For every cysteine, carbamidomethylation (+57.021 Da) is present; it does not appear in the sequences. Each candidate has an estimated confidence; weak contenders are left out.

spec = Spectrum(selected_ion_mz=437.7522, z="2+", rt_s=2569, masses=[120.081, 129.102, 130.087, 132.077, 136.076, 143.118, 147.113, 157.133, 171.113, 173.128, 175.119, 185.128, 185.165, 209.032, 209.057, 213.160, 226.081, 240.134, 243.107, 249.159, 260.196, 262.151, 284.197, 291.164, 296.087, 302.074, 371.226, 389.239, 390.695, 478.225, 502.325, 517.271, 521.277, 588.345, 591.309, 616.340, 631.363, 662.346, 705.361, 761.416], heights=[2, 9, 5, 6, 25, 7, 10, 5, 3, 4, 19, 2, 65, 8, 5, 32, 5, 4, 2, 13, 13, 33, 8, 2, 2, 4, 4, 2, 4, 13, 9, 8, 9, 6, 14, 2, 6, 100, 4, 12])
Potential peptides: {"IVALTDSR": "50%", "IVAITDSR": "50%"}
I/L variants: identical fragment masses.
Neutral mass: 873.490 Da
Assignments under the best match:
  143.12 int VA-CO
  157.13 int AL-CO
  171.11 int VA
  175.12 y1
  185.13 int AL
  185.17 a2
  213.16 b2
  262.15 y2
  284.20 b3
  478.23 y4
  591.31 y5
  662.35 y6
  761.42 y7

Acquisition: Conditions of this sample: organism: Liquorilactobacillus hordei; strain: TMW 1.1822; material: whole culture cells; treatment: none (single culture); time: 10 hour; medium: water kefir medium. The proteins were cleaved with trypsin. How were the spectra acquired? On Q Exactive HF, using HCD.